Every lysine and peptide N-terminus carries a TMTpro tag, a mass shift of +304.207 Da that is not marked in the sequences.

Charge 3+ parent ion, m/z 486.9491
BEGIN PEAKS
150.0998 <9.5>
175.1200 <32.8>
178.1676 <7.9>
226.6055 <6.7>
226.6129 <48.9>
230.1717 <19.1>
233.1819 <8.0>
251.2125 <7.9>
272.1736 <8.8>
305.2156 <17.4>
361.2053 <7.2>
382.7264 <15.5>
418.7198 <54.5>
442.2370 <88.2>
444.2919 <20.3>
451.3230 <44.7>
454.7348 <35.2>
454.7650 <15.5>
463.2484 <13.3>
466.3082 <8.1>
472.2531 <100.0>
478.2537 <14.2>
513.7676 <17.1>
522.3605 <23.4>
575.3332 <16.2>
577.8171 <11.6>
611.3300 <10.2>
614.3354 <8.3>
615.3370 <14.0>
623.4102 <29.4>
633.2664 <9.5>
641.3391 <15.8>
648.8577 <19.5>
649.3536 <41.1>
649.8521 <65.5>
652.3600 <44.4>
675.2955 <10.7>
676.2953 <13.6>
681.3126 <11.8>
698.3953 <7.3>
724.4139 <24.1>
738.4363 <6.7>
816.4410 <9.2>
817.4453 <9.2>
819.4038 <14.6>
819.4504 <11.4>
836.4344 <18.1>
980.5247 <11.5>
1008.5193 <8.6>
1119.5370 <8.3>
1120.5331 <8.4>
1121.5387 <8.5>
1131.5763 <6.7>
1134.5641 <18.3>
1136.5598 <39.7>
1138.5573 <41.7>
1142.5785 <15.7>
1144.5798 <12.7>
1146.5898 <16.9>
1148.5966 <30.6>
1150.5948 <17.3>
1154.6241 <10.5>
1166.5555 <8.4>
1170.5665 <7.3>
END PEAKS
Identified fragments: 305.2156 -> tag ion; 361.2053 -> b(3)^2+; 418.7198 -> b(4)^2+; 451.3230 -> y(1); 522.3605 -> y(2); 575.3332 -> b(2)-NH3; 623.4102 -> y(3); 738.4363 -> y(4); 819.4038 -> b(4)-NH3; 836.4344 -> b(4); 980.5247 -> a(6); 1008.5193 -> b(6)
Leading candidate: RMEDTAK (prob. 98%)
Formula: C49[13C]14H109N13[15N]4O19S
Share of listed intensity explained: 19%
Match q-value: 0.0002
Protein's organism: Mus musculus
Neutral mass: 1457.825 Da
Order taken from the database: R1-E3

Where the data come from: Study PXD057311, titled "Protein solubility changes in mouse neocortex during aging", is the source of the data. The sample was sourced from Mus musculus. The study examines how protein solubility changes in mouse neocortex during aging, profiling the insoluble proteome (insolubilome) as a readout of proteostasis. Neocortex tissue fractions from mice of different ages were labelled with 18-plex TMT, pooled and fractionated, so every run contains all conditions. Sample conditions: run type: fraction series; material: neocortex; fraction: basic pH fraction 64. The peptides result from digestion with trypsin. Spectra were acquired by HCD fragmentation; the instrument was Orbitrap Exploris 480.